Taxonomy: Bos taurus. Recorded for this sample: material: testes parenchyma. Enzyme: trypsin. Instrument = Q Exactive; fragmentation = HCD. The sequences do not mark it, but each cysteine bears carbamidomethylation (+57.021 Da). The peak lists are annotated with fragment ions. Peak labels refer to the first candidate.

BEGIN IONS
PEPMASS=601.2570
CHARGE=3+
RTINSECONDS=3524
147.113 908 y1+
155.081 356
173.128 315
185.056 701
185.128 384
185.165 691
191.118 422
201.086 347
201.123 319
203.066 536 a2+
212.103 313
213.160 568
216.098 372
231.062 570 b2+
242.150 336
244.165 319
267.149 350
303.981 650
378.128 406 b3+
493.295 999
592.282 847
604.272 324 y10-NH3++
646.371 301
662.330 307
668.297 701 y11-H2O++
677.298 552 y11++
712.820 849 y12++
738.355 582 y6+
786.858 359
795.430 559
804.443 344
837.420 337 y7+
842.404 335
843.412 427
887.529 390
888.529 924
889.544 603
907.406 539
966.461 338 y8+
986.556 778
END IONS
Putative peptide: DDFAEEEEVHSFGYK, probability 0.99
Modifications: none
Chemical formula: C80H108N18O30
Theoretical neutral mass: 1800.7479 Da
Matched intensity: 30%
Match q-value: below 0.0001
Source protein: Collectin-12 (COLEC12, A6QP79)
Protein positions: 3-17
Species: Bos taurus
Neutral mass: 1800.749 Da
Order not shown by the fragments: H10-Y14